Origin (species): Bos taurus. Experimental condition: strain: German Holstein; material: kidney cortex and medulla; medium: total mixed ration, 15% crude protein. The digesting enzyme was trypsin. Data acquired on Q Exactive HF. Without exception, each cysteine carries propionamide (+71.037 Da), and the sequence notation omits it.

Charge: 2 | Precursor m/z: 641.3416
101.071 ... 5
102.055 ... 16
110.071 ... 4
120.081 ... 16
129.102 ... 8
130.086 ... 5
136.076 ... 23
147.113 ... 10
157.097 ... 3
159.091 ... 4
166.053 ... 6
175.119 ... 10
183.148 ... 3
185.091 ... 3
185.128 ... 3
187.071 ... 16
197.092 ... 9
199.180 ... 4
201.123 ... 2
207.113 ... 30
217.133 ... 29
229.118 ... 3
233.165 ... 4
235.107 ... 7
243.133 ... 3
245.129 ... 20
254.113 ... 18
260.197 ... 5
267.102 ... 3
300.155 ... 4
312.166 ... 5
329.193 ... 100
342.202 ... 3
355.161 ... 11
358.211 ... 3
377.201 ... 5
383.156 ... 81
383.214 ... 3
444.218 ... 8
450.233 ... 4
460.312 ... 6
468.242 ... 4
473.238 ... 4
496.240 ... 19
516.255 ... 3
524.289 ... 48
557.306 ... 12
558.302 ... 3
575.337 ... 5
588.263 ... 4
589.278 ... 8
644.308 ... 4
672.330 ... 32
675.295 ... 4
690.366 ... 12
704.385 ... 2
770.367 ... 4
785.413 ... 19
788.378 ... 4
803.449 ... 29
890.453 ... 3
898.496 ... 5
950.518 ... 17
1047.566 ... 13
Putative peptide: AYPFLDDSIIK (99%)
Mods: none
Chemical formula: C61H92N12O18
Calculated monoisotopic mass: 1280.6653 Da
Bonds covered: 8 of 10
Labelled peaks: 120.08: immonium F, 129.10: y1-H2O, 130.09: y1-NH3, 136.08: immonium Y, 147.11: y1, 207.11: a2, 235.11: b2, 260.20: y2, 358.21: int(PFL), 460.31: y4, 473.24: int(PFLD), 524.29: y9++, 575.34: y5, 588.26: int(PFLDD), 675.30: int(PFLDDS), 690.37: y6, 803.45: y7, 950.52: y8, 1047.57: y9